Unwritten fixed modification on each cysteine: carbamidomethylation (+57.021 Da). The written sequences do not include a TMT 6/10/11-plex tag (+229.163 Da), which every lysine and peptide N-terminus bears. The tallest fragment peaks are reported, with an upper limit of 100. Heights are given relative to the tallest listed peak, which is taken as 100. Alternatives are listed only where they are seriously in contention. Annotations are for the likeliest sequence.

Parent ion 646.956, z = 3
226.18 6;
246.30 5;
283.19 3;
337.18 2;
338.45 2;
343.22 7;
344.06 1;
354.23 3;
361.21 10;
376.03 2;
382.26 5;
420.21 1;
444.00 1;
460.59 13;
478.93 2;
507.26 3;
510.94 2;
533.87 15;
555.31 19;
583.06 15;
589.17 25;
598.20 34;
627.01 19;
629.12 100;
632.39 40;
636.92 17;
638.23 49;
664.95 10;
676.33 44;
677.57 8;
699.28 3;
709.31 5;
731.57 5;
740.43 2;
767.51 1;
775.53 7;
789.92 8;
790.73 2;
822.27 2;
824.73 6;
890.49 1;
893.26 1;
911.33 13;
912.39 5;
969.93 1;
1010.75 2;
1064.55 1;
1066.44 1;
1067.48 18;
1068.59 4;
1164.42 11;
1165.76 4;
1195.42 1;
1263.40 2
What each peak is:
| m/z | ion |
|---|---|
| 246.30 | y2 |
| 361.21 | y3 |
| 589.17 | y5 |
| 676.33 | y6 |
| 775.53 | y7 |
| 890.49 | y8 |
| 555.31 | b3 |
| 1164.42 | b8 |
| 583.06 | b8++ |
| 632.39 | b9++ |
| 740.43 | b11++ |
| 1066.44 | b8-H3PO4 |
| 533.87 | b8-H3PO4++ |
| 627.01 | b10-H3PO4++ |
| 789.92 | b12++ or y14-H2O++ |
Proposed peptides:
  IPDPDS[Phospho]DDVSEVDAR (confidence 99%)
Theoretical neutral mass: 1937.8458 Da | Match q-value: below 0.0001 | Protein: SWI/SNF-related matrix-associated actin-dependent regulator of chromatin subfamily A member 4 (SMARCA4, P51532) | Organism: Homo sapiens | Order taken from the database: I1-D3, P4-D7, A14-R15

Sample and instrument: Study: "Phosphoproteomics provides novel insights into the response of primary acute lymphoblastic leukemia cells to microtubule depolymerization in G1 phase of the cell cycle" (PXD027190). Origin (species): Homo sapiens. The sample: strain: ALL-5 primary acute lymphoblastic leukemia cells; material: cells (G1 phase, elutriated); health: acute lymphoblastic leukemia; medium: Iscove's Modified Dulbecco's Medium with supplements; extract: phosphopeptide enriched (TiO2 and Fe-NTA). Peptides were produced with trypsin as the protease. Acquired on Orbitrap Fusion Lumos. The fragment scans are low resolution (about ±0.5 m/z).